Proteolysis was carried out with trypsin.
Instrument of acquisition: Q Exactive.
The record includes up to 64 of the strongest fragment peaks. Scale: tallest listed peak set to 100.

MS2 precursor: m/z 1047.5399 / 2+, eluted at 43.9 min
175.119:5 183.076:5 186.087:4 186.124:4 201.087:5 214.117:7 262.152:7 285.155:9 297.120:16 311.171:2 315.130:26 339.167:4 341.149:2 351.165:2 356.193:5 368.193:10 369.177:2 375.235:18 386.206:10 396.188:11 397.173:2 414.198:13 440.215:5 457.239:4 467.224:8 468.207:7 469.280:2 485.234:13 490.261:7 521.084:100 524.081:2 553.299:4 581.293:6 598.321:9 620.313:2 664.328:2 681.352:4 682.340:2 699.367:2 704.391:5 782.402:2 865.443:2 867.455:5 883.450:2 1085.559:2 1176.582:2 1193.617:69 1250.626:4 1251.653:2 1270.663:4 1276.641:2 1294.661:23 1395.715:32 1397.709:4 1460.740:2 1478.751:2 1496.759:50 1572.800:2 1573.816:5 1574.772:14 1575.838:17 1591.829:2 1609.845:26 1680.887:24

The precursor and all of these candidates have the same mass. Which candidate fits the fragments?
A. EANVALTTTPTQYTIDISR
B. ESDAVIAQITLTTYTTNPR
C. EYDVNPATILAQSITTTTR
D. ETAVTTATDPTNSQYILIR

Answer A: EANVALTTTPTQYTIDISR.

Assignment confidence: 99%
What each peak is:
175.119  y1
183.076  b2-H2O
186.087  internal AN
186.124  internal NV-CO
201.087  b2
214.117  internal NV
262.152  y2
285.155  internal ANV
297.120  b3-H2O
315.130  b3
356.193  internal ANVA
375.235  y3
386.206  a4
396.188  b4-H2O
397.173  b4-NH3
414.198  b4
457.239  a5
467.224  b5-H2O
468.207  b5-NH3
485.234  b5
490.261  y4
581.293  b6-NH3
598.321  b6
681.352  b7-H2O
682.340  b7-NH3
699.367  b7
704.391  y6
782.402  b8-H2O
867.455  y7
883.450  b9-H2O
1176.582  y10-NH3
1193.617  y10
1276.641  y11-H2O
1294.661  y11
1395.715  y12
1478.751  y13-H2O
1496.759  y13
1591.829  y14-H2O
1609.845  y14
1680.887  y15